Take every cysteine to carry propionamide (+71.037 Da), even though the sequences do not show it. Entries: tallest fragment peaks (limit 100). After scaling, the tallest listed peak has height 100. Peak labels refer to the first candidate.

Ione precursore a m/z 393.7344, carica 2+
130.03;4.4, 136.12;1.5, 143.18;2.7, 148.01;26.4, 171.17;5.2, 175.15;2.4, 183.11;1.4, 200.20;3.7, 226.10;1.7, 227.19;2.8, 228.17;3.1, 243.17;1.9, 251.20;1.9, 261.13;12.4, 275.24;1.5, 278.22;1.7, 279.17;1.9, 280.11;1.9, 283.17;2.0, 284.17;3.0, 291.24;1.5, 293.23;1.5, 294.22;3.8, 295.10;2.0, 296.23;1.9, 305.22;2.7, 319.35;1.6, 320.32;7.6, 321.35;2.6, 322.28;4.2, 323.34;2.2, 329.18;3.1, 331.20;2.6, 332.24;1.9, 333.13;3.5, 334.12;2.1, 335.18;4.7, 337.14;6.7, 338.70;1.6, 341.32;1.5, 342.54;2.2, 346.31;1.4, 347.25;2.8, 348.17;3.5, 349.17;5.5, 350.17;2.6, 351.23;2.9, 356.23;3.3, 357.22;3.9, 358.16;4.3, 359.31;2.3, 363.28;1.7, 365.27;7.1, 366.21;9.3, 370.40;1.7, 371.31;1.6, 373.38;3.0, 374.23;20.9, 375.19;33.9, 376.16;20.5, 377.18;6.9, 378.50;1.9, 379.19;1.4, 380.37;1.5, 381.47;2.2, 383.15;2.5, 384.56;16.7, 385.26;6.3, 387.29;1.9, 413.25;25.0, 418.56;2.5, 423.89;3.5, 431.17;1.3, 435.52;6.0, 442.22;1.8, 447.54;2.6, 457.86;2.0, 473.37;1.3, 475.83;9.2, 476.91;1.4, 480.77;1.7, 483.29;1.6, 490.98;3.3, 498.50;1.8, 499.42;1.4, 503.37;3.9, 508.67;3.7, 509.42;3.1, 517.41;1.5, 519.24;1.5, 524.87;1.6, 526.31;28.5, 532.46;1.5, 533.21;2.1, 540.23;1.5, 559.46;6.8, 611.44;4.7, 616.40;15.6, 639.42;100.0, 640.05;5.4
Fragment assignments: 148.01 (y1 +E) | 261.13 (y2 +I) | 374.23 (y3 +I) | 503.37 (y4 +E) | 616.40 (y5 +L) | 171.17 (b2 +AV) | 284.17 (b3 +L) | 413.25 (b4 +E) | 526.31 (b5 +I) | 639.42 (b6 +I) | 130.03 (y1-H2O) | 356.23 (y3-H2O) | 143.18 (a2) | 384.56 (precursor-H2O++)
Peptide candidates: {"AVLEIIE": 0.98}
Modified residues: none; Neutral mass: 785.454 Da; Order taken from the database: A1-V2

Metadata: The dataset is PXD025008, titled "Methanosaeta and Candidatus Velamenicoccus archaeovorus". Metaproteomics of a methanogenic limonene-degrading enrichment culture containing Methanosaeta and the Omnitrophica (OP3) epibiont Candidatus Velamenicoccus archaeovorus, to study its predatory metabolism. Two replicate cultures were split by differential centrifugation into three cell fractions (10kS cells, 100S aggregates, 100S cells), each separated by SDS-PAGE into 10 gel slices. Experimental condition: run type: fraction series; organism: Methanosaeta and Candidatus Velamenicoccus archaeovorus (enrichment culture); material: cells; medium: methanogenic medium with limonene as carbon source; fraction: gel slice 10. Digestion of the proteins employed trypsin. Spectra from LTQ Orbitrap Velos, fragmentation method CID. Fragment tolerance: 0.5 m/z.